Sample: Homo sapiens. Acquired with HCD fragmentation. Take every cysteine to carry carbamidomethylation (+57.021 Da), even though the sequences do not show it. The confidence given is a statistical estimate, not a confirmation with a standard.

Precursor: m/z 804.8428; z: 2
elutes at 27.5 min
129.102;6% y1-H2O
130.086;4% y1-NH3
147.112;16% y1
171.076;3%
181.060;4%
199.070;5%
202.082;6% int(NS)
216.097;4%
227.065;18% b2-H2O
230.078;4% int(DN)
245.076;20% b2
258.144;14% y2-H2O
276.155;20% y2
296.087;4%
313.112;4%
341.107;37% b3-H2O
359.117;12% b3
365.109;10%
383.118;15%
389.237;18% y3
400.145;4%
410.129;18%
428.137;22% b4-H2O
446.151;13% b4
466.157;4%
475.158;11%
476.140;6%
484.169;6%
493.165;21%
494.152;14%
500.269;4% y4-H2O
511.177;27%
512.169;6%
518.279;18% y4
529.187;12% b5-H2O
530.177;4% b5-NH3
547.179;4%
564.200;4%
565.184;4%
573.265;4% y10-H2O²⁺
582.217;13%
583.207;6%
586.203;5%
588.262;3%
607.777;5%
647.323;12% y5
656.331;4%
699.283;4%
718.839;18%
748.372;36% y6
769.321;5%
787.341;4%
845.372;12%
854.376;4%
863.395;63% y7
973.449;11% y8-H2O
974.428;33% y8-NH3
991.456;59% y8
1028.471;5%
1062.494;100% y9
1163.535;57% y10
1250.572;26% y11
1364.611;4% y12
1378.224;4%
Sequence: EDNSTAQDTEELEK
Est. probability: 99%
Modified residues: none
Protein's organism: Homo sapiens
Neutral mass: 1607.671 Da
Order taken from the database: E1-D2